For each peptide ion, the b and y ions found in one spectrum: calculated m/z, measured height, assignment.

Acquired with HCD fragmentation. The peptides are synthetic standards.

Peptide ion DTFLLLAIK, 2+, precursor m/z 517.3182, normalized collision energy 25
147.113 10 y(1)
217.082 41 b(2)
260.197 10 y(2)
331.234 16 y(3)
364.150 20 b(3)
409.281 27 y(7)++
444.318 27 y(4)
459.805 3 y(8)++
477.234 12 b(4)
557.402 69 y(5)
590.318 6 b(5)
670.486 77 y(6)
703.403 3 b(6)
774.440 5 b(7)
817.555 100 y(7)

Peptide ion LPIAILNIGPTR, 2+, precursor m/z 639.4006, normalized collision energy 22
175.119 2 y(1)
211.144 26 b(2)
324.228 17 b(3)
373.219 30 y(3)
395.265 36 b(4)
430.241 46 y(4)
508.349 37 b(5)
534.332 13 y(10)++
543.325 14 y(5)
582.859 100 y(11)++
621.433 24 b(6)
657.368 54 y(6)
735.476 14 b(7)
770.452 68 y(7)
848.560 24 b(8)
883.536 38 y(8)
905.582 20 b(9)
954.573 50 y(9)
1067.657 33 y(10)
1103.682 1 b(11)
1164.710 5 y(11)

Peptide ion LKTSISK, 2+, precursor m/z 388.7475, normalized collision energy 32
147.113 34 y(1)
234.145 51 y(2)
242.186 12 b(2)
332.205 14 y(6)++
347.229 15 y(3)
434.261 19 y(4)
535.309 100 y(5)
663.404 27 y(6)

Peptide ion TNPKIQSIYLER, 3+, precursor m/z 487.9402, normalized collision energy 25
175.119 5 y(1)
290.658 11 y(4)++
304.162 10 y(2)
341.698 4 b(6)++
347.200 2 y(5)++
385.214 6 b(7)++
417.246 26 y(3)
441.246 3 b(4)
441.756 3 b(8)++
554.330 5 b(5)
575.335 1 y(9)++
580.309 100 y(4)
680.883 4 y(11)++
682.388 7 b(6)
693.393 10 y(5)
769.420 16 b(7)
780.425 15 y(6)
882.504 7 b(8)
908.484 1 y(7)

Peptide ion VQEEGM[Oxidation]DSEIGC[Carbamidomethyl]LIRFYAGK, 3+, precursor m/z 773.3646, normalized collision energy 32
147.113 12 y(1)
204.134 30 y(2)
228.134 100 b(2)
275.171 26 y(3)
357.177 23 b(3)
371.206 1 y(6)++
438.235 10 y(4)
484.290 3 y(8)++
486.219 2 b(4)
564.305 2 y(9)++
585.303 8 y(5)
592.816 21 y(10)++
649.358 18 y(11)++
713.879 10 y(12)++
741.404 26 y(6)
757.395 34 y(13)++
814.909 29 y(14)++
854.488 12 y(7)
888.426 8 y(15)++
916.937 40 y(16)++
967.572 8 y(8)
981.458 28 y(17)++
1045.980 55 y(18)++
1110.009 2 y(19)++
1127.603 7 y(9)
1184.625 46 y(10)
1297.708 15 y(11)
1426.751 5 y(12)
1513.783 5 y(13)
1628.810 1 y(14)

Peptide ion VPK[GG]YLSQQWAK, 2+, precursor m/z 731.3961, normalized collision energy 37
147.113 81 y(1)
197.128 9 b(2)
218.150 66 y(2)
404.229 59 y(3)
439.266 75 b(3)
532.288 15 y(4)
602.330 15 b(4)
660.346 11 y(5)
681.862 65 y(10)++
715.414 19 b(5)
747.378 57 y(6)
860.462 50 y(7)
1023.526 100 y(8)
1265.664 18 y(9)

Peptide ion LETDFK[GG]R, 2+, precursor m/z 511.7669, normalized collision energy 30
175.119 6 y(1)
243.134 34 b(2)
344.182 2 b(3)
390.704 6 y(5)++
417.257 5 y(2)
455.225 2 y(6)++
564.325 20 y(3)
679.352 19 y(4)
780.400 100 y(5)
909.442 23 y(6)

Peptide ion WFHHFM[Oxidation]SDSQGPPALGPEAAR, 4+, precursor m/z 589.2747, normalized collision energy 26
175.119 2 y(1)
272.148 26 y(5)++
300.659 11 y(6)++
317.193 8 y(3)
357.201 6 y(7)++
441.246 3 y(9)++
446.236 8 y(4)
459.521 6 b(11)+++
489.772 14 y(10)++
491.872 5 b(12)+++
524.223 38 b(13)+++
543.289 40 y(5)
547.902 3 b(14)+++
552.721 4 b(8)++
596.237 5 b(9)++
600.310 76 y(6)
660.267 7 b(10)++
688.777 100 b(11)++
713.394 29 y(7)
737.304 15 b(12)++
755.341 1 b(5)
784.431 11 y(8)
785.830 8 b(13)++
821.349 32 b(14)++
877.891 4 b(15)++
881.484 39 y(9)
906.402 3 b(16)++
1376.548 4 b(11)

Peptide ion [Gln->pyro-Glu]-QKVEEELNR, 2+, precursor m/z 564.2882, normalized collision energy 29
175.119 13 y(1)
240.134 100 b(2)
289.162 23 y(2)
339.203 75 b(3)
402.246 32 y(3)
444.725 4 y(7)++
468.245 24 b(4)
508.772 3 y(8)++
531.289 49 y(4)
597.288 10 b(5)
660.331 55 y(5)
726.330 4 b(6)
789.374 72 y(6)
839.415 2 b(7)
888.442 42 y(7)
953.457 2 b(8)

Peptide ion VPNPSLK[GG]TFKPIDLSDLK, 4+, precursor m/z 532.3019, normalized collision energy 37
147.113 47 y(1)
197.128 16 b(2)
260.197 94 y(2)
311.171 12 b(3)
375.224 16 y(3)
450.755 14 y(8)++
462.256 44 y(4)
495.256 11 b(5)
514.803 9 y(9)++
575.340 49 y(5)
608.340 5 b(6)
638.861 11 y(11)++
690.367 50 y(6)
759.930 12 y(12)++
803.451 20 y(7)
816.472 9 y(13)++
859.988 8 y(14)++
900.504 100 y(8)
908.514 19 y(15)++
951.526 4 b(8)
965.536 5 y(16)++
1028.599 12 y(9)
1175.667 6 y(10)
1276.715 8 y(11)

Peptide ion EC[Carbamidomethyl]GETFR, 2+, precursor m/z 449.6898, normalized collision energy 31
175.119 17 y(1)
290.081 4 b(2)
322.187 16 y(2)
347.102 1 b(3)
385.169 7 y(6)++
423.235 42 y(3)
552.278 13 y(4)
609.299 100 y(5)
769.330 5 y(6)

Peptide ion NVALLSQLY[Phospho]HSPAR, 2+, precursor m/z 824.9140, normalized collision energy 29
175.119 12 y(1)
214.119 40 b(2)
285.156 70 b(3)
343.209 22 y(3)
398.240 53 b(4)
430.241 20 y(4)
511.324 16 b(5)
567.300 17 y(5)
569.756 18 y(9)++
598.356 3 b(6)
626.298 25 y(10)++
682.840 35 y(11)++
718.358 73 y(12)++
726.414 3 b(7)
767.893 10 y(13)++
810.329 29 y(6)
839.499 9 b(8)
923.414 31 y(7)
1051.472 3 y(8)
1082.528 4 b(9)
1138.504 100 y(9)
1219.587 10 b(10)
1251.588 53 y(10)
1306.619 8 b(11)
1364.672 21 y(11)
1435.709 26 y(12)
1474.709 3 b(13)

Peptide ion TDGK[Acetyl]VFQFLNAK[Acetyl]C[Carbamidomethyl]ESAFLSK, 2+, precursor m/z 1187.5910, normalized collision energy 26
147.113 4 y(1)
234.145 38 y(2)
347.229 41 y(3)
444.209 100 b(4)
494.297 45 y(4)
543.277 75 b(5)
565.334 15 y(5)
652.366 26 y(6)
690.346 36 b(6)
781.409 18 y(7)
818.404 36 b(7)
916.456 7 y(15)++
941.440 72 y(8)
965.473 32 b(8)
1078.557 24 b(9)
1079.554 9 y(18)++
1111.545 50 y(9)
1182.582 48 y(10)
1192.600 6 b(10)
1263.637 26 b(11)
1296.625 97 y(11)
1409.709 67 y(12)
1556.778 80 y(13)
1684.836 33 y(14)
1831.905 47 y(15)
1930.973 7 y(16)